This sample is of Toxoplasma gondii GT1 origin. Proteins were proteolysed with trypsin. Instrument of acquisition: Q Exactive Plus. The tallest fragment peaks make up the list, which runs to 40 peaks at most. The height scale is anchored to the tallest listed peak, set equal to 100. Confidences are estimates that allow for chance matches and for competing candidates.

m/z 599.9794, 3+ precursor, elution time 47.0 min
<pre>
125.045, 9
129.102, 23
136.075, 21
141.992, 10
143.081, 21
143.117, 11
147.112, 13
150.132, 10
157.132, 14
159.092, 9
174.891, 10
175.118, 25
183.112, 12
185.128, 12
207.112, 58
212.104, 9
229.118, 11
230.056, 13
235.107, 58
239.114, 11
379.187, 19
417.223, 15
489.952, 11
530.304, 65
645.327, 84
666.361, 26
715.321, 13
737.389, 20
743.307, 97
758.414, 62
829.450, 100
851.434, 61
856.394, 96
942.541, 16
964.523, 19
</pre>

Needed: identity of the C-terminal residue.
The residue is arginine (R).

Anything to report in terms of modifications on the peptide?
No, none.

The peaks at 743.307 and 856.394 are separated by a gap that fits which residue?
Peak-to-peak difference 113.087; matches leucine or isoleucine (L/I), residue mass 113.084.

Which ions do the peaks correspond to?
175.118 y1 +R; 417.223 y3 +QN; 530.304 y4 +L; 645.327 y5 +D; 758.414 y6 +L; 829.450 y7 +A; 942.541 y8 +L; 743.307 b7; 856.394 b8 +L; 157.132 int LA-CO; 185.128 int LA; 229.118 int LD

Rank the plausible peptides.
* AHFDTGNLLALDLQNR (99%)

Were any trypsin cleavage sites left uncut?
Count: 0.

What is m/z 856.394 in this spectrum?
The peak at m/z 856.394 belongs to b8, i.e. the first 8 residues (AHFDTGNL), charge 1+.